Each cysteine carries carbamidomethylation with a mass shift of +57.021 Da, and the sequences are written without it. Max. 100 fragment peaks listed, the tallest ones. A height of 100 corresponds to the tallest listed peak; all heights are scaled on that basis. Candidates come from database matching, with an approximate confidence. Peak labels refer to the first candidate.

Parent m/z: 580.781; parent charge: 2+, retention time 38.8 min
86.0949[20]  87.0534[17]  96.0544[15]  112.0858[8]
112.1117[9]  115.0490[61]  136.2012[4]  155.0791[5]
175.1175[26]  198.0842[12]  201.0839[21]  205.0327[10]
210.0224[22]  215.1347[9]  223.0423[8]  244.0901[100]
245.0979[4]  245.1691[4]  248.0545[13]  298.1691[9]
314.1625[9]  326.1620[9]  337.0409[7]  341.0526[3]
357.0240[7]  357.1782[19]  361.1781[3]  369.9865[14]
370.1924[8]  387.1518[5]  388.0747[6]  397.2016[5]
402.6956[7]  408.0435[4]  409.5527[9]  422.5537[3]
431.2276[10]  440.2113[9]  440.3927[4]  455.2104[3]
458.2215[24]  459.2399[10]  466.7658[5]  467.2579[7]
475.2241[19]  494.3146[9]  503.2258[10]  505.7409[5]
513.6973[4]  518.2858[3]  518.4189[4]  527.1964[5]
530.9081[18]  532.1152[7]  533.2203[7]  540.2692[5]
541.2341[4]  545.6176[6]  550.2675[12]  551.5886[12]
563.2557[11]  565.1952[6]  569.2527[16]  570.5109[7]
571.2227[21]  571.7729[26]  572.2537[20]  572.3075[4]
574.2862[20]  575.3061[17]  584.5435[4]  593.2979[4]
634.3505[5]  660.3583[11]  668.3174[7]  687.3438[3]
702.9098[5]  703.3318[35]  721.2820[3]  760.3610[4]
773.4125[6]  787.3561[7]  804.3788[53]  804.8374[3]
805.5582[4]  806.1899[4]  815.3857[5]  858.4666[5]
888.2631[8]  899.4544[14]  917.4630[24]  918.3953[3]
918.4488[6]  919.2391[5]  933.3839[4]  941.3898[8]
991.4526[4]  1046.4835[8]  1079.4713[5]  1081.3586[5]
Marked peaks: L/I immonium at 86.0949 | a1 at 87.0534 | R-NH3 immonium at 112.0858 | b1 at 115.0490 | y1 at 175.1175 | b2 at 244.0901 | b3 at 357.1782 | y3 at 361.1781 | y7++ at 402.6956 | b4-H2O at 440.2113 | b4 at 458.2215 | y8++ at 459.2399 | y4 at 475.2241 | b5-H2O at 569.2527 | precursor-H2O++ at 571.7729 | precursor-NH3++ at 572.2537 | y5 at 574.2862 | b6-H2O at 668.3174 | y6 at 703.3318 | y7-NH3 at 787.3561 | y7 at 804.3788 | y8-H2O at 899.4544 | y8 at 917.4630 | y9 at 1046.4835
Possible identities: {"(+43.01)-AELTEVNEGR": 0.85}
Explained intensity: 50%
Protein match: succinate dehydrogenase (sdhA, I3R8D5)
Location: 287-296
Taxon: Haloferax mediterranei
Observed mass: 1159.547 Da

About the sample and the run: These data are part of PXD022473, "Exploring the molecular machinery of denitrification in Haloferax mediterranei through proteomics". Derived from Haloferax mediterranei ATCC 33500. Conditions of this sample: strain: R-4 (ATCC 33500); material: membrane fraction (detergent micelles); genotype: wild type; treatment: anaerobic with 50 mM nitrate (denitrifying); time: 6 days anaerobic incubation; medium: 20% salt water with 0.5% yeast extract; extract: Triton X-100 solubilised membrane proteins; method: reversed-phase peptide LC, positive ESI QTOF, Auto MS/MS. Proteins were proteolysed with trypsin. MS/MS fragmentation: CID.